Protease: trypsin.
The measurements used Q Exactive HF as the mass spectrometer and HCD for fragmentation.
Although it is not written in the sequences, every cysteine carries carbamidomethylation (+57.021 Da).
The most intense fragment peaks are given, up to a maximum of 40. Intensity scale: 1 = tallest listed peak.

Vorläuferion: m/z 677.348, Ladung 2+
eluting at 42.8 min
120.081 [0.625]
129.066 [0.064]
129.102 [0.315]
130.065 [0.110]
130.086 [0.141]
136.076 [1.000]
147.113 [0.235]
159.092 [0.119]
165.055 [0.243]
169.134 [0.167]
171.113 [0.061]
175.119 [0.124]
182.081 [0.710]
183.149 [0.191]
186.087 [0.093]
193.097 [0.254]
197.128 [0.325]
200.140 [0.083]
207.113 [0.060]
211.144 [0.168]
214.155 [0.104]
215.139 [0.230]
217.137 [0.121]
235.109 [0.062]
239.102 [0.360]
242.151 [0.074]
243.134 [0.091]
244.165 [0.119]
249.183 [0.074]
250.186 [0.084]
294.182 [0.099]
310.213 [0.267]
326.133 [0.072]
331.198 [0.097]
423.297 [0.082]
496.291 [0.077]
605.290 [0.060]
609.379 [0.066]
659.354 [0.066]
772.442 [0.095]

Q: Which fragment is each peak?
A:
y1	182.081
y2	239.102
y3	326.133
b2	211.144
b3	310.213
b4	423.297
b5	609.379
b6	772.442
a2	183.149
int. PV-CO	169.134
int. AN	186.087
int. PV	197.128
int. YA-CO	207.113
int. YA	235.109
int. PVIW	496.291
int. PVIWY	659.354
Imm-Y	136.076
Imm-W	159.092

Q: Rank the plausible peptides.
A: LPVIWYANASGY
Reliability: very high

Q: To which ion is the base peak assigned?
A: The annotation at m/z 136.076 is Imm-Y, which stands for the immonium ion of tyrosine.

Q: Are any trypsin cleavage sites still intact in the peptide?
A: None.

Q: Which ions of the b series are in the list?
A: b2, b3, b4, b5 and b6.